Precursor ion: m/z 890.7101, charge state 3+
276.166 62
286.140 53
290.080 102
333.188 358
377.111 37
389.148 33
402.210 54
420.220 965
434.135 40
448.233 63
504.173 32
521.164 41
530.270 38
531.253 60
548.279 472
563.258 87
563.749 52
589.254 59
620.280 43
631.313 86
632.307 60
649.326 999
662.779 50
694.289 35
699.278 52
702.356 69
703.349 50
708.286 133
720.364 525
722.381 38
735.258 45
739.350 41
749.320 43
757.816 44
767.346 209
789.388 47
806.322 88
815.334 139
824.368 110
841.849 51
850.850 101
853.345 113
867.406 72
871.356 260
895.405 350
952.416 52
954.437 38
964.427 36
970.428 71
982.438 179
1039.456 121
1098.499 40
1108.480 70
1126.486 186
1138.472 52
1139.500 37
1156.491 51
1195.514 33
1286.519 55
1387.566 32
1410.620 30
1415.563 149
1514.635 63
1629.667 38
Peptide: AGYRDGFGASGSC(cam)EVDAVC(triox)ATQSGTR (fairly confident, 90%)
Formula: C105H164N34O44S2
Error: +0.1 ppm
Intensity explained: 93%
Cleavages seen: 21 of 25
Precursor neutral mass: 2669.108 Da
Order taken from the database: A1-R4, T25-R26
Assigned peaks:
* 276.166 = y2
* 333.188 = y3
* 420.220 = y4
* 548.279 = y5
* 649.326 = y6
* 720.364 = y7
* 871.356 = y8
* 970.428 = y9
* 1156.491 = y11
* 448.233 = b4
* 563.258 = b5
* 620.280 = b6
* 767.346 = b7
* 824.368 = b8
* 895.405 = b9
* 982.438 = b10
* 1039.456 = b11
* 1126.486 = b12
* 563.749 = b12^2
* 1286.519 = b13
* 1415.563 = b14
* 708.286 = b14^2
* 1514.635 = b15
* 757.816 = b15^2
* 1629.667 = b16
* 815.334 = b16^2
* 850.850 = b17^2
* 402.210 = y4-H2O
* 530.270 = y5-H2O
* 531.253 = y5-NH3
* 631.313 = y6-H2O
* 702.356 = y7-H2O
* 853.345 = y8-H2O
* 952.416 = y9-H2O
* 1138.472 = y11-H2O
* 964.427 = b10-H2O
* 1108.480 = b12-H2O
* 699.278 = b14-H2O^2
* 806.322 = b16-H2O^2
* 841.849 = b17-H2O^2
* 739.350 = a7
* 867.406 = a9
* 954.437 = a10
* 1098.499 = a12
* 1387.566 = a14
* 286.140 = internal VDA
* 290.080 = internal C(cam)E
* 377.111 = internal SC(cam)E
* 389.148 = internal C(cam)EV
* 434.135 = internal GSC(cam)E
* 504.173 = internal C(cam)EVD

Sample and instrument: The enzyme used for digestion was trypsin. MS/MS on Q Exactive HF-X, fragmentation by HCD.